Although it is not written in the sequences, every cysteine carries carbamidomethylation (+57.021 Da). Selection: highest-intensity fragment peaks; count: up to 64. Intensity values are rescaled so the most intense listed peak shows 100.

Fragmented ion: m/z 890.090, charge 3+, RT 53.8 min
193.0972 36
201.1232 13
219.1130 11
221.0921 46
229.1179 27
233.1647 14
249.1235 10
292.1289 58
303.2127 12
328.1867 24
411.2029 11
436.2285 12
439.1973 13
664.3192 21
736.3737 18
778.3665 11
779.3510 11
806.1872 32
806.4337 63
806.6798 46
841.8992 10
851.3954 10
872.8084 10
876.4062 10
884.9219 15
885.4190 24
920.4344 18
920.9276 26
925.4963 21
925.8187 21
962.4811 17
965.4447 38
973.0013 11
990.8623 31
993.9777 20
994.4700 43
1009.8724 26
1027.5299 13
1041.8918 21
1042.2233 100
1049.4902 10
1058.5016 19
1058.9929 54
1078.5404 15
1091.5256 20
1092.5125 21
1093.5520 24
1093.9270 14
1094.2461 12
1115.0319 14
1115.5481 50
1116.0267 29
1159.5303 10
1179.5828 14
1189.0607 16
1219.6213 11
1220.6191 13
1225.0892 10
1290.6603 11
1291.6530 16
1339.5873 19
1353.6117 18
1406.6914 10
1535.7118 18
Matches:
#1 GYAFIEFASFEDAKEALN(+0.98)SCNKR (prob. 40%)
#2 anything else (prob. 60%)
Explained peaks:
* 303.2127 = y2
* 664.3192 = y5
* 779.3510 = y6
* 1092.5125 = y9
* 1220.6191 = y10
* 1291.6530 = y11
* 1406.6914 = y12
* 1535.7118 = y13
* 841.8992 = y14++
* 885.4190 = y15++
* 920.9276 = y16++
* 994.4700 = y17++
* 1058.9929 = y18++
* 1115.5481 = y19++
* 1189.0607 = y20++
* 221.0921 = b2
* 292.1289 = b3
* 439.1973 = b4
* 876.4062 = y15-H2O++
* 993.9777 = b18-H2O++
* 193.0972 = a2
* 411.2029 = a4

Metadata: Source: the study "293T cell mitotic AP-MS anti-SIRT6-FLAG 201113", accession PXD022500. This one is from Homo sapiens. Recorded for this sample: strain: HEK293T; material: cells; treatment: paclitaxel (mitotic arrest); time: mitosis; medium: DMEM with 10% fetal bovine serum; extract: anti-FLAG immunoprecipitation, in-gel digest. The peptides result from digestion with trypsin. Instrument: Q Exactive HF, HCD.